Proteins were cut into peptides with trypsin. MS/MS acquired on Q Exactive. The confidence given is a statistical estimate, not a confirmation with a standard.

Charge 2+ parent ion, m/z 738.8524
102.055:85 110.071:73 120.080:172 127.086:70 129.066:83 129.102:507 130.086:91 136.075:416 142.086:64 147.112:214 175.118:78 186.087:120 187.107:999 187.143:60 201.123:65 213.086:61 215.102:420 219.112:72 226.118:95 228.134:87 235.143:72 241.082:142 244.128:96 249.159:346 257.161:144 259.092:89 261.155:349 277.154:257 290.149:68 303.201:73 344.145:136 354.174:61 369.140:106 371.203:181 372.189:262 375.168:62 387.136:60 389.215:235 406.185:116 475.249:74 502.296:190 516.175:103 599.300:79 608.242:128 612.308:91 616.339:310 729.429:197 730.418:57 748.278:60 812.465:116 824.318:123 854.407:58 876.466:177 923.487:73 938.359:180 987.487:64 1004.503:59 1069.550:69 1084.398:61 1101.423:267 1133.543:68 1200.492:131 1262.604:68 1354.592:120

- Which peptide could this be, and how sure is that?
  {"DVEEQM[+15.9949]LNIQNK": "99%"}

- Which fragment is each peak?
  {"immonium E": 102.06, "y1-H2O": 129.10, "y1-NH3": 130.09, "y1": 147.11, "a2": 187.11, "b2": 215.10, "internal-LN": 228.13, "internal-EE-H2O": 241.08, "y2-NH3": 244.13, "internal-EE": 259.09, "y2": 261.16, "b3": 344.15, "y3-H2O": 371.20, "y3-NH3": 372.19, "internal-M[+15.9949]LN": 375.17, "y3": 389.22, "y4": 502.30, "y5": 616.34, "y6": 729.43, "b6": 748.28, "y7-CH4SO": 812.47, "y7": 876.47, "y8-NH3": 987.49, "y8": 1004.50, "y9": 1133.54, "y10": 1262.60}

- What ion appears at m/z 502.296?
  m/z 502.296: y4, the last 4 residues (IQNK), charge 1+.